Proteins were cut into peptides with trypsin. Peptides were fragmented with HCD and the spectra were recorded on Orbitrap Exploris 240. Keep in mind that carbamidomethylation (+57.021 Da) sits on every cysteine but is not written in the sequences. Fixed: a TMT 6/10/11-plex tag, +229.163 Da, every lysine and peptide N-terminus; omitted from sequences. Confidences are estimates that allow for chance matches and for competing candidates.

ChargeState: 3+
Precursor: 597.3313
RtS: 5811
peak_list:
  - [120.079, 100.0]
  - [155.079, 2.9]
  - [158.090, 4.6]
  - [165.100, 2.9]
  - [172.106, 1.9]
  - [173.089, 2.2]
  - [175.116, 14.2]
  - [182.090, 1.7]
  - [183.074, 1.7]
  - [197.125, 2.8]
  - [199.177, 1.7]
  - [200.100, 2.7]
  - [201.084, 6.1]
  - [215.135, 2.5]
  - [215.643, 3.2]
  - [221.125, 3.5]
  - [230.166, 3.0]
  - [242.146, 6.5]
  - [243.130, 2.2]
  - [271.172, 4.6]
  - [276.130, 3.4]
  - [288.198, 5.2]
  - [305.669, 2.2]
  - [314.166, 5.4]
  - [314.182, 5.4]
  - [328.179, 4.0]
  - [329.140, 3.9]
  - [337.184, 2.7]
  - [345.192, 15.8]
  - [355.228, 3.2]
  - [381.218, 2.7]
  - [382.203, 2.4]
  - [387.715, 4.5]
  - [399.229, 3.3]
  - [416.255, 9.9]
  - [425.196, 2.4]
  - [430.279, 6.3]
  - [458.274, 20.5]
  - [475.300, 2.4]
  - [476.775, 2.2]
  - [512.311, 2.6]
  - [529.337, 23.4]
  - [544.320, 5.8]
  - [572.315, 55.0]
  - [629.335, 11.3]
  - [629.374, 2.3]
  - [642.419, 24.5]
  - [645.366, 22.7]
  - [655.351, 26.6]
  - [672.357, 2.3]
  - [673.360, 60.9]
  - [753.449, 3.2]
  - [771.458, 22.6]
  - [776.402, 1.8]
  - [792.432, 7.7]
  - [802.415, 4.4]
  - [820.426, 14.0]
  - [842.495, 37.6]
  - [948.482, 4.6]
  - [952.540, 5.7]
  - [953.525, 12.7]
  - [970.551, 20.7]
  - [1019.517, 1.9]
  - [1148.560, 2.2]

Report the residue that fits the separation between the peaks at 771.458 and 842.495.
gap=71.037; residue=alanine (A); residue mass=71.037

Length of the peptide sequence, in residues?
The peptide has 13 residues.

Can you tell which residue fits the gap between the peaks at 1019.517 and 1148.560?
The peaks are 129.043 apart, matching glutamate (E) with residue mass 129.043.

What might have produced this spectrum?
DINTFQAEILQLR
Estimated confidence: 0.99

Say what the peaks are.
| m/z | ion |
|---|---|
| 175.116 | y1 |
| 288.198 | y2 |
| 416.255 | y3 |
| 529.337 | y4 |
| 642.419 | y5 |
| 771.458 | y6 |
| 842.495 | y7 |
| 970.551 | y8 |
| 345.192 | b1 |
| 458.274 | b2 |
| 572.315 | b3 |
| 673.360 | b4 |
| 820.426 | b5 |
| 948.482 | b6 |
| 1019.517 | b7 |
| 1148.560 | b8 |
| 158.090 | y1-NH3 |
| 271.172 | y2-NH3 |
| 399.229 | y3-NH3 |
| 512.311 | y4-NH3 |
| 753.449 | y6-H2O |
| 952.540 | y8-H2O |
| 953.525 | y8-NH3 |
| 476.775 | y8-H2O²⁺ |
| 655.351 | b4-H2O |
| 802.415 | b5-H2O |
| 430.279 | a2 |
| 544.320 | a3 |
| 645.366 | a4 |
| 792.432 | a5 |
| 172.106 | int(QA-CO) |
| 173.089 | int(AE-CO) |
| 183.074 | int(AE-H2O) |
| 200.100 | int(QA) |
| 201.084 | int(AE) |
| 215.135 | int(EI-CO) |
| 242.146 | int(LQ) |
| 243.130 | int(EI) |
| 276.130 | int(FQ) |
| 314.166 | int(AEI) |
| 329.140 | int(QAE) |
| 355.228 | int(ILQ) |
| 120.079 | imm. F |
| 230.166 | whole tag |

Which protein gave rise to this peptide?
GRIP and coiled-coil domain-containing protein 2 (Gcc2, Q8CHG3), residues 232 to 244.